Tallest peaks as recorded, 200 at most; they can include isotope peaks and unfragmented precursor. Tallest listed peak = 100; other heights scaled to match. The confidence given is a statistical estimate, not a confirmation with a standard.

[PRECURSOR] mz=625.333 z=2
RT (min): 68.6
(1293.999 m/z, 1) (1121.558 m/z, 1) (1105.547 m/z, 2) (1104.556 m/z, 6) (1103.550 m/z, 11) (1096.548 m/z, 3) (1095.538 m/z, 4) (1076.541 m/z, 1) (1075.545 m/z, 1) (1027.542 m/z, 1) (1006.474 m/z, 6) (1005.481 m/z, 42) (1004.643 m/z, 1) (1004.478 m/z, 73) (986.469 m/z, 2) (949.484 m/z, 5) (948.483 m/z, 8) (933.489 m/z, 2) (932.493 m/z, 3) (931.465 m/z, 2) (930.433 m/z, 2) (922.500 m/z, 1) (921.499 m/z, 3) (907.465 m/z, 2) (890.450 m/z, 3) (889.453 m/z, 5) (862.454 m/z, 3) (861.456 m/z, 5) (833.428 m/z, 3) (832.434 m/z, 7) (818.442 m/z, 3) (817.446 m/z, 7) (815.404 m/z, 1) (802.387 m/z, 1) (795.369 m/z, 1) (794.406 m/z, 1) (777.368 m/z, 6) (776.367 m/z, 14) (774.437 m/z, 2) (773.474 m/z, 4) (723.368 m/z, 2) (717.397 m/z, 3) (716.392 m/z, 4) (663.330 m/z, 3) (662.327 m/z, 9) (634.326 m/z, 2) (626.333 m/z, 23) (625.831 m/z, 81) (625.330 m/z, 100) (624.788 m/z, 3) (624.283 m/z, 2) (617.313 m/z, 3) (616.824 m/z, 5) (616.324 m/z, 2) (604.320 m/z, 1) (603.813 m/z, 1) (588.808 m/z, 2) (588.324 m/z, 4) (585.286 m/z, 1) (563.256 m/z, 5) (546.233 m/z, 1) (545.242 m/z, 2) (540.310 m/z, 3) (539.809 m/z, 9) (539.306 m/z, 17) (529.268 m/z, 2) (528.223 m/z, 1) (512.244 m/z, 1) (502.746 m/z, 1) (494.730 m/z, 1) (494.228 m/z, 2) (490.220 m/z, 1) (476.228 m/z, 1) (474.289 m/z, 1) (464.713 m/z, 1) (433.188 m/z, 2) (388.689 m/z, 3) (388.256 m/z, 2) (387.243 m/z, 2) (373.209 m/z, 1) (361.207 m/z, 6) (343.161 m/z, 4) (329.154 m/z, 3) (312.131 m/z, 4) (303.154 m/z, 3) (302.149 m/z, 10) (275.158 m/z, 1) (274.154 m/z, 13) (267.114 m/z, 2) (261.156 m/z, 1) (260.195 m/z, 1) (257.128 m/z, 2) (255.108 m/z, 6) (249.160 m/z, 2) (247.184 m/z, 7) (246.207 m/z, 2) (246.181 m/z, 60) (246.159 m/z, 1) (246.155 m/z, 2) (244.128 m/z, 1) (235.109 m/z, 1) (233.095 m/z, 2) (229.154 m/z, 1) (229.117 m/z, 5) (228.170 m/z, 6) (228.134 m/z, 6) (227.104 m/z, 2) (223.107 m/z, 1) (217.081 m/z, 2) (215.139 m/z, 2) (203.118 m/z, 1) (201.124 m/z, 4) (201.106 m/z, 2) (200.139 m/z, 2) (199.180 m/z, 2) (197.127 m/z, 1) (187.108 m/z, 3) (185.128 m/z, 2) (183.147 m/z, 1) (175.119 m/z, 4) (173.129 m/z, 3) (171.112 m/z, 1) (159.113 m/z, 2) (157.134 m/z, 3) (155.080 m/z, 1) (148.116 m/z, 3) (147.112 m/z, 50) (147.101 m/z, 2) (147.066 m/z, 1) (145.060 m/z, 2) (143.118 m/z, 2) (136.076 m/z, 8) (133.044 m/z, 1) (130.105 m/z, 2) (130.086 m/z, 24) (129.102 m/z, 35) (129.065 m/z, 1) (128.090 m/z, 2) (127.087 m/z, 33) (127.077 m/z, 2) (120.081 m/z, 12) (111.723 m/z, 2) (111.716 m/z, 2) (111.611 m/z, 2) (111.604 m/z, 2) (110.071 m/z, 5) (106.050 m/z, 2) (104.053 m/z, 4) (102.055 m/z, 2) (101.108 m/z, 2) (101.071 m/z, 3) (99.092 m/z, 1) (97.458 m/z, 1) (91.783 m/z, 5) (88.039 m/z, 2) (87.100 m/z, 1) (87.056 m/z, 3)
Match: [+57.0215]-DRFSVNLDVK
Confidence in the match: 70%
Also possible: D[+57.0215]RFSVNLDVK, probability 15%
Species: Mus musculus
Observed mass: 1248.651 Da
Explained peaks (best match): 87.06 N immonium, 88.04 D immonium, 101.11 K immonium, 120.08 F immonium, 129.10 y1-H2O, 130.09 y1-NH3, 130.11 y1-H2O iso1, 145.06 a1, 147.11 y1, 148.12 y1 iso1, 159.11 SV-CO internal, 187.11 SV internal, 200.14 NL-CO internal, 201.12 LD-CO internal, 228.13 NL internal, 228.17 y2-H2O, 229.12 LD internal, 229.15 y2-NH3, 235.11 FS internal, 246.18 y2, 247.18 y2 iso1, 312.13 b2-NH3, 329.15 b2, 343.16 NLD internal, 361.21 y3, 388.69 b6^2+, 474.29 y4, 476.23 b3, 494.23 b8-NH3^2+, 494.73 b8-NH3^2+ iso1, 502.75 b8^2+, 539.31 y9^2+, 539.81 y9^2+ iso1, 540.31 y9^2+ iso2, 545.24 b4-H2O, 546.23 b4-NH3, 563.26 b4, 588.32 y5, 616.32 precursor-H2O^2+, 616.82 precursor-NH3^2+, 625.33 precursor^2+, 625.83 precursor^2+ iso1, 626.33 precursor^2+ iso2, 634.33 a5, 662.33 b5, 663.33 b5 iso1, 774.44 y7, 776.37 b6, 777.37 b6 iso1, 861.46 a7, 862.45 a7 iso1, 889.45 b7, 890.45 b7 iso1, 921.50 y8, 922.50 y8 iso1, 986.47 b8-H2O, 1004.48 b8, 1005.48 b8 iso1, 1075.55 a9, 1076.54 a9 iso1, 1103.55 b9, 1104.56 b9 iso1

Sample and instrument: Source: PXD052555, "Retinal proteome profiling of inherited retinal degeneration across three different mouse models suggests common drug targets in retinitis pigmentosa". Sample source (organism): Mus musculus. Sample conditions: material: retina; genotype: Pde6b rd10 homozygous; health: retinitis pigmentosa model; time: postnatal day 38; setting: dark rearing to postnatal day 28, then cyclic light rearing for 9 days; sex: male. Enzyme used for proteolysis: trypsin. Spectra from Q Exactive, fragmentation method HCD.